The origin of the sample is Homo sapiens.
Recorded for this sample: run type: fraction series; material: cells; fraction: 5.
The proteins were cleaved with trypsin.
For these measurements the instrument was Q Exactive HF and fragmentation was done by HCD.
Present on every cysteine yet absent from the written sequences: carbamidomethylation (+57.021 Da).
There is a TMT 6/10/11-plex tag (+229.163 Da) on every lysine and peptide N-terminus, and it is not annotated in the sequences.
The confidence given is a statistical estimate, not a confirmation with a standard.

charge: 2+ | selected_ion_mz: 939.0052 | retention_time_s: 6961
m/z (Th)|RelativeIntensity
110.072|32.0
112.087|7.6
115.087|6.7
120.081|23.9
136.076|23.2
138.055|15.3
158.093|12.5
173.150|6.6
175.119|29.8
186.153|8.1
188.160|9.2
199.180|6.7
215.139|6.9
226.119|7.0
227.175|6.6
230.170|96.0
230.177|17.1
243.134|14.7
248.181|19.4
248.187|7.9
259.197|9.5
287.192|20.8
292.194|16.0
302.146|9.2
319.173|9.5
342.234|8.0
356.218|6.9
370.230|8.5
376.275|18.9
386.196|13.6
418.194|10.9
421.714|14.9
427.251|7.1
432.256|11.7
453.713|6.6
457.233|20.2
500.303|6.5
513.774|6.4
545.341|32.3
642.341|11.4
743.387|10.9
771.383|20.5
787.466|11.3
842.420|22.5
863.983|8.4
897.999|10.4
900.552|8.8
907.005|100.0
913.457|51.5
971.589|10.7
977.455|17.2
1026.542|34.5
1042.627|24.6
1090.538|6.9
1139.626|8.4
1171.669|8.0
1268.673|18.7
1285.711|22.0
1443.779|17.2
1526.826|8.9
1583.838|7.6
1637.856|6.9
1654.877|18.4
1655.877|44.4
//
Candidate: GM(+15.99)GTNEAAIIEILSGR, very strong, 99%
Mods: oxidation on M2
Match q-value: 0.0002
Observed mass: 1875.996 Da
Ions assigned: 175.119 is y1, 319.173 is y3, 432.256 is y4, 545.341 is y5, 787.466 is y7, 900.552 is y8, 971.589 is y9, 1042.627 is y10, 1171.669 is y11, 1285.711 is y12, 1443.779 is y14, 287.192 is b1, 977.455 is b8, 1090.538 is b9, 158.093 is y1-NH3, 302.146 is y3-NH3, 1526.826 is y15-CH4SO, 370.230 is b2-CH4SO, 427.251 is b3-CH4SO, 642.341 is b5-CH4SO, 771.383 is b6-CH4SO, 842.420 is b7-CH4SO, 913.457 is b8-CH4SO, 1026.542 is b9-CH4SO, 1139.626 is b10-CH4SO, 1268.673 is b11-CH4SO, 259.197 is a1, 907.005 is parent-CH4SO^2, 356.218 is internal-IIE, 112.087 is imm. R-NH3, 230.170 is intact tag